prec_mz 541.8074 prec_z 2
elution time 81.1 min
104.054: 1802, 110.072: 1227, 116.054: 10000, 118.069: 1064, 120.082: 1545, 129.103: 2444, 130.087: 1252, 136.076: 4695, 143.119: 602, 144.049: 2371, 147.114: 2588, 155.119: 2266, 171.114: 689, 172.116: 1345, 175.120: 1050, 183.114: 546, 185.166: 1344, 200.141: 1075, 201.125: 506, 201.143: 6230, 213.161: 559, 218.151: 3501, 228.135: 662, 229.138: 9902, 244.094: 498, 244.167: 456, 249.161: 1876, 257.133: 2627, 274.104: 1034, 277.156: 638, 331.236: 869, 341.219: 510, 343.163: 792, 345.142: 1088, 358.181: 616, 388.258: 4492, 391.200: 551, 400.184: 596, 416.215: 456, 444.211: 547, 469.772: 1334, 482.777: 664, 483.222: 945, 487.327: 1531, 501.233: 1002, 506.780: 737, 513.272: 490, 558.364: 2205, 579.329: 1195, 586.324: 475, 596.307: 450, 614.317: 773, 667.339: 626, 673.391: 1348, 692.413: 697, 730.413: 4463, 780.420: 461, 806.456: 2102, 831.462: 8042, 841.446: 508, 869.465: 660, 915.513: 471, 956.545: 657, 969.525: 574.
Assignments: 175.12 y1 +R; 579.33 y4 +YQL; 692.41 y5 +I; 806.46 y6 +N; 969.53 y7 +Y; 277.16 b2 +LY; 391.20 b3 +N; 249.16 a2; 136.08 imm Y
Match: LYNIYQLR
Match probability: 90%
Also possible: n/a
Share of listed intensity explained: 12%
Bond coverage: 5 of 7
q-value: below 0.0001
From protein: Large ribosomal subunit protein bL27m (MRP7, A0A1D8PRG0)
Protein positions: 206-213
Protein's organism: Candida albicans
Measured neutral mass: 1081.600 Da
Order not shown by the fragments: Y5-L7

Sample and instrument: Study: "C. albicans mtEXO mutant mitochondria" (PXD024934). Organism(s): Candida albicans. Sample conditions: material: isolated mitochondria; extract: FASP trypsin digest. Protein digestion was performed with trypsin. Instrument: LTQ Orbitrap Elite (fragmentation by HCD).